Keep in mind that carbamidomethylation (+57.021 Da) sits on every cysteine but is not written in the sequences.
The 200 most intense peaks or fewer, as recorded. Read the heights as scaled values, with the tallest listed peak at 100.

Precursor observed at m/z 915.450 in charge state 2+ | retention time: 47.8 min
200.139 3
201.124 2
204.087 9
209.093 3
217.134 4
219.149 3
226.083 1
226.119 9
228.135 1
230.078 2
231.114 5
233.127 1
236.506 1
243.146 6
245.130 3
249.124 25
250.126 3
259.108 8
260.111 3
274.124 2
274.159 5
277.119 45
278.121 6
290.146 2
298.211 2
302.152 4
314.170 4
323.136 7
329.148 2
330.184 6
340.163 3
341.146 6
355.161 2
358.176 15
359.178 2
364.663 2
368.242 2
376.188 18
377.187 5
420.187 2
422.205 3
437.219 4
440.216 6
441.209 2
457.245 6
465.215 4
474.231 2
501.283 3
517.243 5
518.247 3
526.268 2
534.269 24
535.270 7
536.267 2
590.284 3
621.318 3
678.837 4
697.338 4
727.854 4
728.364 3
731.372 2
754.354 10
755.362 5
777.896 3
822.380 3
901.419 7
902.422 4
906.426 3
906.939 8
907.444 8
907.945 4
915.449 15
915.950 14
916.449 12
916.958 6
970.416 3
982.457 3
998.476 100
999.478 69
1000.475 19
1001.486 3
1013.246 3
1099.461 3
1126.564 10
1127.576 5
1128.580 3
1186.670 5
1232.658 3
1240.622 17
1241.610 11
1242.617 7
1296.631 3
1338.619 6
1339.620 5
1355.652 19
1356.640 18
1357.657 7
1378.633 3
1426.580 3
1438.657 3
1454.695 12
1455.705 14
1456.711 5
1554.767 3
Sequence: EFVVDNKPFGYPFDR
Confidence in the match: almost certain
Modifications: none; Formula: C87H120N20O24; Matched intensity: 77%; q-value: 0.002
Peak identities:
| m/z | ion |
|---|---|
| 217.134 | PF-CO internal |
| 230.078 | DN internal |
| 243.146 | NK internal |
| 245.130 | PF internal |
| 249.124 | a2 |
| 250.126 | a2 iso1 |
| 259.108 | b2-H2O |
| 260.111 | b2-H2O iso1 |
| 277.119 | b2 |
| 278.121 | b2 iso1 |
| 290.146 | y2 |
| 302.152 | PFG internal |
| 314.170 | VVD internal |
| 329.148 | VDN internal |
| 358.176 | b3-H2O |
| 359.178 | b3-H2O iso1 |
| 376.188 | b3 |
| 377.187 | b3 iso1 |
| 420.187 | y3-NH3 |
| 437.219 | y3 |
| 457.245 | b4-H2O |
| 465.215 | PFGY internal |
| 517.243 | y4-NH3 |
| 518.247 | y4-NH3 iso1 |
| 534.269 | y4 |
| 535.270 | y4 iso1 |
| 590.284 | b5 |
| 697.338 | y5 |
| 727.854 | y12++ |
| 754.354 | y6 |
| 755.362 | y6 iso1 |
| 901.419 | y7 |
| 902.422 | y7 iso1 |
| 906.426 | prec-H2O++ |
| 906.939 | prec-NH3++ |
| 907.444 | prec-NH3++ iso1 |
| 907.945 | prec-NH3++ iso2 |
| 915.449 | prec++ |
| 915.950 | prec++ iso1 |
| 916.449 | prec++ iso2 |
| 916.958 | prec++ iso3 |
| 998.476 | y8 |
| 999.478 | y8 iso1 |
| 1000.475 | y8 iso2 |
| 1001.486 | y8 iso3 |
| 1126.564 | y9 |
| 1127.576 | y9 iso1 |
| 1128.580 | y9 iso2 |
| 1240.622 | y10 |
| 1296.631 | b11 |
| 1338.619 | y11-NH3 |
| 1339.620 | y11-NH3 iso1 |
| 1355.652 | y11 |
| 1454.695 | y12 |
| 1455.705 | y12 iso1 |
| 1456.711 | y12 iso2 |

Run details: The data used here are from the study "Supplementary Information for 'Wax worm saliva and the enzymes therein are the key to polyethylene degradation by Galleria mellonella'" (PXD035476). The biological source of the sample is Galleria mellonella. Experimental condition: material: saliva; time: larva; medium: beeswax. The digesting enzyme was trypsin. Tandem mass spectra were obtained on Q Exactive HF.